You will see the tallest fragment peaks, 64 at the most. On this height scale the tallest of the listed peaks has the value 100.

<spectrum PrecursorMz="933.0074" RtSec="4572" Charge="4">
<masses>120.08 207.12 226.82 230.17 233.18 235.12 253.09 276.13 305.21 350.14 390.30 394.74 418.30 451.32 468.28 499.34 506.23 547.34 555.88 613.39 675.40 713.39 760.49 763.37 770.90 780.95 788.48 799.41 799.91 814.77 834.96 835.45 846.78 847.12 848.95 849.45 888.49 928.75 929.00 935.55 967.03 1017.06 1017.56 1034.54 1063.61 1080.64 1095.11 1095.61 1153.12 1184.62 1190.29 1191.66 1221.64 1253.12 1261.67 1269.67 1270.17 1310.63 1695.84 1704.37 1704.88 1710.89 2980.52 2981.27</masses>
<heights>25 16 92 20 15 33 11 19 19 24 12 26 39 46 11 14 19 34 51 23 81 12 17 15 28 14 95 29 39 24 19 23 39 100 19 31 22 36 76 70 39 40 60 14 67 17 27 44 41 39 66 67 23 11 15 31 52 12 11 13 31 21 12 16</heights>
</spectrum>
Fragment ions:
y1 +K[TMTpro]: 451.32
y3++ +NK[TMTpro]: 499.34
y4++ +L: 555.88
y5++ +D: 613.39
y8++ +GYD: 780.95
y10++ +NT: 888.49
y13++ +TGV: 1017.06
y15++ +GV: 1095.11
y18++ +PHD: 1269.67
y18+++: 846.78
b1 +[TMTpro]-I: 418.30
b2 +E: 547.34
b3 +Q: 675.40
b4 +L: 788.48
b5 +F: 935.55
b6 +Q: 1063.61
b7 +Q: 1191.66
b9++ +PH: 713.39
b10++ +D: 770.90
b11++ +G: 799.41
b12++ +V: 848.95
b16++: 1034.54
a1: 390.30
a4: 760.49
precursor-NH3++++: 928.75
internal-PH-CO: 207.12
internal-PH: 235.12
internal-HD: 253.09
internal-FQ: 276.13
internal-PHD: 350.14
internal-PHDGV: 506.23
imm F: 120.08
cleaved tag: 305.21
b11++ iso1: 799.91
y18+++ iso1: 847.12
b12++ iso1: 849.45
precursor-NH3++++ iso1: 929.00
y13++ iso1: 1017.56
y15++ iso1: 1095.61
y18++ iso1: 1270.17
First choice: [TMTpro]-IEQLFQQPHDGVTGVNTGYDDLNK[TMTpro]K[TMTpro] (99%)
Modifications: a TMTpro tag on the N-terminus, a TMTpro tag on K24 and a TMTpro tag on K25
Mass error: +0.4 ppm
Matched intensity: 71%
Cleavages seen: 18 of 24
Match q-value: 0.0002
Neutral mass: 3728.000 Da
Stretches of unproven order: P8-H9, T13-V15, G18-D20, N23-K24

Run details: enzyme=trypsin. Spectra were acquired on Orbitrap Fusion Lumos.